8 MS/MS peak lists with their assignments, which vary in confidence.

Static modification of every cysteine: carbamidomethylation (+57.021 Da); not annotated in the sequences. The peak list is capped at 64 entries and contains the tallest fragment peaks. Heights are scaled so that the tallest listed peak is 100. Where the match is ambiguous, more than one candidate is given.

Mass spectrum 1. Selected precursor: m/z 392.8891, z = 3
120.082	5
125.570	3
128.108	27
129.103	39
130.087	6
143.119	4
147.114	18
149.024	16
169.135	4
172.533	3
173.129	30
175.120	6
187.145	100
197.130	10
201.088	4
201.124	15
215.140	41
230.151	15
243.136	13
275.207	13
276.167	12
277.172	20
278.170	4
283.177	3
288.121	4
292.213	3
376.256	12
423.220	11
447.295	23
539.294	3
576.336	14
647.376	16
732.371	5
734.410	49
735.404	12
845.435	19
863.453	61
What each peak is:
147.114	y1
275.207	y2
376.256	y3
447.295	y4
576.336	y5
647.376	y6
734.410	y7
863.453	y8
539.294	y10 2+
201.124	b2
129.103	y1-H2O
130.087	y1-NH3
845.435	y8-H2O
423.220	y8-H2O 2+
173.129	a2
187.145	internal TI-CO
197.130	internal TI-H2O
201.088	internal AE
215.140	internal TI
230.151	internal TK
243.136	internal IE
288.121	internal ESA
Matches:
* VTIESAEATKK [0.99]
Share of listed intensity explained: 80% | Observed mass: 1175.645 Da

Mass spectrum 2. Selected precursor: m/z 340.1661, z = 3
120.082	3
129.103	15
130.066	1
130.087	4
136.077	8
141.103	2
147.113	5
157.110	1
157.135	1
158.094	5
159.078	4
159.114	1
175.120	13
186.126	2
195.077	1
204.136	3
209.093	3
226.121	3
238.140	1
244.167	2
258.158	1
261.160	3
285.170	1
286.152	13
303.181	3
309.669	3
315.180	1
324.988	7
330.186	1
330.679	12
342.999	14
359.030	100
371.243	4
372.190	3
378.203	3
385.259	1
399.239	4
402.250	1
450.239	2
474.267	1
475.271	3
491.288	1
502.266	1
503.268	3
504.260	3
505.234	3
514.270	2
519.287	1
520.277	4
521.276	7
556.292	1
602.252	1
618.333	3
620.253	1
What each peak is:
147.113	y1
261.160	y2
505.234	y4
620.253	y5
286.152	b2
399.239	b3
514.270	b4
129.103	y1-H2O
130.087	y1-NH3
372.190	y3-H2O
602.252	y5-H2O
258.158	a2
371.243	a3
Matches:
* REIDDENK [0.99]
Share of listed intensity explained: 20% | Observed mass: 1017.476 Da

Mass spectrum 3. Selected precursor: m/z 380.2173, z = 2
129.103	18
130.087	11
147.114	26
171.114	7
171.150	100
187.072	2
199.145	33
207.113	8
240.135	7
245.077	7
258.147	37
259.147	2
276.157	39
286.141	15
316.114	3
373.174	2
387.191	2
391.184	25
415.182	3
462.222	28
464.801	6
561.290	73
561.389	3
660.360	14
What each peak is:
147.114	y1
276.157	y2
391.184	y3
462.222	y4
561.290	y5
660.360	y6
199.145	b2
129.103	y1-H2O
130.087	y1-NH3
258.147	y2-H2O
373.174	y3-H2O
171.150	a2
171.114	internal VA
187.072	internal AD
245.077	internal DE
286.141	internal VAD
316.114	internal ADE
415.182	internal VADE
Matches:
* VVVADEK [0.99]
Share of listed intensity explained: 94% | Observed mass: 758.420 Da

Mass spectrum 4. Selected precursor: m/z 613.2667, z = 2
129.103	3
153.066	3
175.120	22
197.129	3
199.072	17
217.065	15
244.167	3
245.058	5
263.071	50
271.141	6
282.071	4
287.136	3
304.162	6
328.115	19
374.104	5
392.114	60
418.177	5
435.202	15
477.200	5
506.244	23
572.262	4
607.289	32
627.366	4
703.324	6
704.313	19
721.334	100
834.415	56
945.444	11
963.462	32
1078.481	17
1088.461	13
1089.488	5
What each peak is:
175.120	y1
304.162	y2
435.202	y3
506.244	y4
607.289	y5
721.334	y6
834.415	y7
963.462	y8
1078.481	y9
263.071	b2
392.114	b3
287.136	y2-NH3
418.177	y3-NH3
703.324	y6-H2O
704.313	y6-NH3
945.444	y8-H2O
199.072	b2-CH4SO
245.058	b2-H2O
328.115	b3-CH4SO
374.104	b3-H2O
Matches:
* M[Oxidation]DEINTAMER [0.99]
Share of listed intensity explained: 88% | Observed mass: 1224.519 Da

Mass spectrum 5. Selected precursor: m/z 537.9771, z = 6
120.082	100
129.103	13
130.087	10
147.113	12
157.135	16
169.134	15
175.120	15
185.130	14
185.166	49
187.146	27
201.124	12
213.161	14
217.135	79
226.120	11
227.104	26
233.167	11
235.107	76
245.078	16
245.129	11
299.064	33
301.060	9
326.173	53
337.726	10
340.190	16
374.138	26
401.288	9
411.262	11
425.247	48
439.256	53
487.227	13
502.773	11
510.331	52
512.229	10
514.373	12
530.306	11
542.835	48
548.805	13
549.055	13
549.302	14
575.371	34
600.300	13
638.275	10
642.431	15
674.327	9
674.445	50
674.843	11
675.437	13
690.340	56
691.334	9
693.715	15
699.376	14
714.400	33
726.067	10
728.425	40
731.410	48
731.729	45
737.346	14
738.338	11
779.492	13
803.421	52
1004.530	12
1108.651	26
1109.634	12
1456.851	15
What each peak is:
175.120	y1
401.288	y3
514.373	y4
642.431	y5
779.492	y6
1108.651	y9
728.425	y12 2+
731.410	y19 3+
575.371	b5
674.445	b6
337.726	b6 2+
638.275	internal PQSGHM
120.082	imm F
Matches:
* KPHVLVIPFPQSGHMVPHLDLTHQILLR [0.90]
Share of listed intensity explained: 24% | Observed mass: 3221.819 Da

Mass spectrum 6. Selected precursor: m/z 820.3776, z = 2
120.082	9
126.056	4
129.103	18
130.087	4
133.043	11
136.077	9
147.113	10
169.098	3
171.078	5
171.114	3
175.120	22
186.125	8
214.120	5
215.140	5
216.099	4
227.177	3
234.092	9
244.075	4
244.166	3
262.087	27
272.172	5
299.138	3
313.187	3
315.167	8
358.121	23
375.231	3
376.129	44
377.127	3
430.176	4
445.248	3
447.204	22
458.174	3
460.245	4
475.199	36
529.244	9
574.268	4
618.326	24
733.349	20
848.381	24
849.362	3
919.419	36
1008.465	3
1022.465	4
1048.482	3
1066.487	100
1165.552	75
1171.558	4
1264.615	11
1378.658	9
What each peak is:
175.120	y1
375.231	y3
618.326	y5
733.349	y6
848.381	y7
919.419	y8
1066.487	y9
1165.552	y10
1264.615	y11
1378.658	y12
262.087	b2
376.129	b3
475.199	b4
574.268	b5
1048.482	y9-H2O
244.075	b2-H2O
358.121	b3-H2O
458.174	b4-NH3
133.043	a1
234.092	a2
447.204	a4
186.125	internal NV-CO
214.120	internal NV
216.099	internal TN
313.187	internal NVV
315.167	internal TNV
120.082	imm F
Matches:
* CTNVVFADDNETVR [0.99]
Share of listed intensity explained: 83% | Observed mass: 1638.741 Da

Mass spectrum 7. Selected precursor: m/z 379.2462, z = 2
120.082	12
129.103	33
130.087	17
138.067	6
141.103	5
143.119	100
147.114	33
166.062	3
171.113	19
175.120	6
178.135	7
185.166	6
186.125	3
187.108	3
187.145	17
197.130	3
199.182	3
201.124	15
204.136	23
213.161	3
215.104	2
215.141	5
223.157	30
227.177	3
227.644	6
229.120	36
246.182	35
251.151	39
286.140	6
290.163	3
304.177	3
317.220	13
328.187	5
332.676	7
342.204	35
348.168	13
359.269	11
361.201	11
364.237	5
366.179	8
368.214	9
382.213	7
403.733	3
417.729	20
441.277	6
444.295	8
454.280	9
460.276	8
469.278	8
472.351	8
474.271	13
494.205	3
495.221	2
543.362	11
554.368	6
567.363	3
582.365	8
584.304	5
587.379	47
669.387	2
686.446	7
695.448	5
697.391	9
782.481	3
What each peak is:
147.114	y1
246.182	y2
359.269	y3
472.351	y4
587.379	y5
686.446	y6
171.113	b2
286.140	b3
129.103	y1-H2O
130.087	y1-NH3
143.119	a2
328.187	internal VDI
342.204	internal DIL
Matches:
* AVDILVK [0.50]
* AVDLIVK [0.50]
Observed mass: 756.478 Da

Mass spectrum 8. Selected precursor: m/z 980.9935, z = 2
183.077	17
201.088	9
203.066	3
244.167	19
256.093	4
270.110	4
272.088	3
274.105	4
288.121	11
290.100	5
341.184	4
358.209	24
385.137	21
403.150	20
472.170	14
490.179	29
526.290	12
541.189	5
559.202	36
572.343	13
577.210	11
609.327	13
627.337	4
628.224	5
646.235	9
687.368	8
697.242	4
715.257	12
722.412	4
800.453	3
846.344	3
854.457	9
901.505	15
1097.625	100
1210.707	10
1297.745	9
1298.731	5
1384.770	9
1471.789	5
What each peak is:
244.167	y2
358.209	y3
1471.789	y14
201.088	b2
288.121	b3
403.150	b4
490.179	b5
341.184	y3-NH3
183.077	b2-H2O
270.110	b3-H2O
385.137	b4-H2O
472.170	b5-H2O
256.093	internal ASD-H2O
272.088	internal SDS-H2O
274.105	internal ASD
290.100	internal SDS
526.290	internal PVTLD
Matches:
* [Acetyl]-SASDSTSSLPVTLDSINPK [0.85]
Share of listed intensity explained: 41% | Observed mass: 1959.972 Da

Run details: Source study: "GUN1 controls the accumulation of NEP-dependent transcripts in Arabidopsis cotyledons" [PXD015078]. Source organism: Arabidopsis thaliana. Proteins were cut into peptides with trypsin. Data were collected on Q Exactive.